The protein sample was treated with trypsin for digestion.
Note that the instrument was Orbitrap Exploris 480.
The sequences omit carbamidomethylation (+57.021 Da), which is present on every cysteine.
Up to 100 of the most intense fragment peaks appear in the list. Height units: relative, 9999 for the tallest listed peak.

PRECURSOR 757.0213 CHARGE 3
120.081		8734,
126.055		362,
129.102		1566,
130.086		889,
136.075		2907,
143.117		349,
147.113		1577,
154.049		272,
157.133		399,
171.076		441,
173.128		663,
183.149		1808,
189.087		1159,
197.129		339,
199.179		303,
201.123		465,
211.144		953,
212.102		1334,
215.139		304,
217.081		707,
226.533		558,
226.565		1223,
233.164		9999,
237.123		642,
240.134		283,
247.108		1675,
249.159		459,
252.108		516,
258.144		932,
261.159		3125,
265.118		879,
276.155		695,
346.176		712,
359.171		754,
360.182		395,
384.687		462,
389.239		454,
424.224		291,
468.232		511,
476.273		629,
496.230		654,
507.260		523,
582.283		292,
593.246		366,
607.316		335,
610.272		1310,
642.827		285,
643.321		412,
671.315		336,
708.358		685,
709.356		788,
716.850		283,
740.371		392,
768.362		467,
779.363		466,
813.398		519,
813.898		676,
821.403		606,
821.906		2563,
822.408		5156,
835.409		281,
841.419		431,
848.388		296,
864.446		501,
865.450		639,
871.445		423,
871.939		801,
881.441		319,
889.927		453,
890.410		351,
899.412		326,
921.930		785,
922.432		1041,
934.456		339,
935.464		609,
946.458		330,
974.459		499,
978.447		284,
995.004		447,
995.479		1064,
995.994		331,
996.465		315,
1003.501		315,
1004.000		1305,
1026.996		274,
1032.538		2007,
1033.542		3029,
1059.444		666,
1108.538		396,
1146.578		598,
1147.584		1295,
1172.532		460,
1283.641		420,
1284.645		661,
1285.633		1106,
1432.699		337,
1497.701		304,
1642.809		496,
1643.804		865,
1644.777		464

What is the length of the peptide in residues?
19 amino acid residues.

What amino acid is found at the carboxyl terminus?
Lysine (K)

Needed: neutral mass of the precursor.
2268.042 Da; that is (m/z − 1.00728) times 3.

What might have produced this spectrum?
* SEPLFSEGHLICYDVDM[+15.9949]LK: 0.99

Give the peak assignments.
147.113 (y1 +K), 899.412 (y7), 1059.444 (y8 +C), 1172.532 (y9 +I), 1285.633 (y10 +L), 643.321 (y10 2+), 848.388 (y14 2+), 921.930 (y15 2+ +F), 978.447 (y16 2+ +L), 1026.996 (y17 2+ +P), 217.081 (b2 +SE), 129.102 (y1-H2O), 130.086 (y1-NH3), 1108.538 (y9-CH4SO), 889.927 (y15-CH4SO 2+), 189.087 (a2), 120.081 (immonium F), 136.075 (immonium Y), 922.432 (y15 2+ M+1)
Apparently also in the isolation window: FIYTVPNFHNPAGVTMSLEK (3+), giving 261.159 (b2), 276.155 (y2), 389.239 (y3), 424.224 (b3), 476.273 (y4), 708.358 (y6), 864.446 (y8), 1032.538 (y10), 1146.578 (y11), 1283.641 (y12)